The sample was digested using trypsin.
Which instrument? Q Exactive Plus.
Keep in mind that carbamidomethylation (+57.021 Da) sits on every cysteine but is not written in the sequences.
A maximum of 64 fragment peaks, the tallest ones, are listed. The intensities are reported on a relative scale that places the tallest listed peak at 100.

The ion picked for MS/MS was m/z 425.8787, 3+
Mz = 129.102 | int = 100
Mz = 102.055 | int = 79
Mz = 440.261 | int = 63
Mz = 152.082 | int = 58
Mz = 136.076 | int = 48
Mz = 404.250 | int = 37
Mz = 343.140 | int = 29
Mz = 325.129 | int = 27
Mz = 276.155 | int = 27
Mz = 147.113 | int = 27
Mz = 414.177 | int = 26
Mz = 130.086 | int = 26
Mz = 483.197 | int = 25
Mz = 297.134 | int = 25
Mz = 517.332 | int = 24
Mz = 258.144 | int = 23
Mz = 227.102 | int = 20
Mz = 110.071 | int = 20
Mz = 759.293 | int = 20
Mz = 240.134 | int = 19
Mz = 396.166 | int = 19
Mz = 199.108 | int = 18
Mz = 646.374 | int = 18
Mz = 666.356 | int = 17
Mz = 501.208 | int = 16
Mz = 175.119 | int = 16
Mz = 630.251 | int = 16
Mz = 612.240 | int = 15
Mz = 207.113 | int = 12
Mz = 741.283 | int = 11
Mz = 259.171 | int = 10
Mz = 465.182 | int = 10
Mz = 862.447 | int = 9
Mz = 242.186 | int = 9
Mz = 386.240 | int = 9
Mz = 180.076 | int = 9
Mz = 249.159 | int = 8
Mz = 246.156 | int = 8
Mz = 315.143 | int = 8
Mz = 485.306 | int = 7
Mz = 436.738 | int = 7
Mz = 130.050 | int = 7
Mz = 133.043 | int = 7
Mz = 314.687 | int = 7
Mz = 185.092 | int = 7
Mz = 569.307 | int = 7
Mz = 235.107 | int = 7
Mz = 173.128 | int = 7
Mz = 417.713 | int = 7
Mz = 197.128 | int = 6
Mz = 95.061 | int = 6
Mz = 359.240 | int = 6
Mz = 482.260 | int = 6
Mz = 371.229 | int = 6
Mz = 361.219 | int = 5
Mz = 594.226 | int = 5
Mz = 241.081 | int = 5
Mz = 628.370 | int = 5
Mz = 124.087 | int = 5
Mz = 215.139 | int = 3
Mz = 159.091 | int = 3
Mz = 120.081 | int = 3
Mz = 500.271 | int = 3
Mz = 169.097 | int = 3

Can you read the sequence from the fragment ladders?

The neutral mass of the precursor (m/z 425.8787, 3+) is 1274.614 Da.

y ladder as read from the C-terminus, with water plus a proton (19.018) as the base:
y1 147.113: +128.095 = K
y2 276.155: +129.042 = E
y3 404.250: +128.095 = K
y4 517.332: +113.082 = L/I
y5 646.374: +129.042 = E
y7 862.447: +216.073 = a gap that fits D + T, or E + S (order open)
Whole peptide (MH+) minus the last y ion: 413.17 = an unresolved gap

b ions, from the N-terminus, starting at a proton (1.007):
b1 180.076: +179.069 = H with the terminal +42.01
b2 343.140: +163.064 = Y
b3 414.177: +71.037 = A
b4 501.208: +87.031 = S
b5 630.251: +129.043 = E
b6 759.293: +129.042 = E

So the match is (ac)-HYASEEIKEK, and its mass works out to 1274.614 Da. Telling L from I takes more than these masses.

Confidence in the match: probable, 90%
Interpreted peaks: 147.113 -> y1; 276.155 -> y2; 404.250 -> y3; 517.332 -> y4; 259.171 -> y4++; 646.374 -> y5; 862.447 -> y7; 180.076 -> b1; 343.140 -> b2; 414.177 -> b3; 501.208 -> b4; 630.251 -> b5; 759.293 -> b6; 129.102 -> y1-H2O; 130.086 -> y1-NH3; 258.144 -> y2-H2O; 386.240 -> y3-H2O; 628.370 -> y5-H2O; 314.687 -> y5-H2O++; 325.129 -> b2-H2O; 396.166 -> b3-H2O; 483.197 -> b4-H2O; 612.240 -> b5-H2O; 741.283 -> b6-H2O; 152.082 -> a1; 315.143 -> a2; 207.113 -> int YA-CO; 235.107 -> int YA; 242.186 -> int IK; 371.229 -> int EIK; 500.271 -> int EEIK; 102.055 -> imm. E; 110.071 -> imm. H; 136.076 -> imm. Y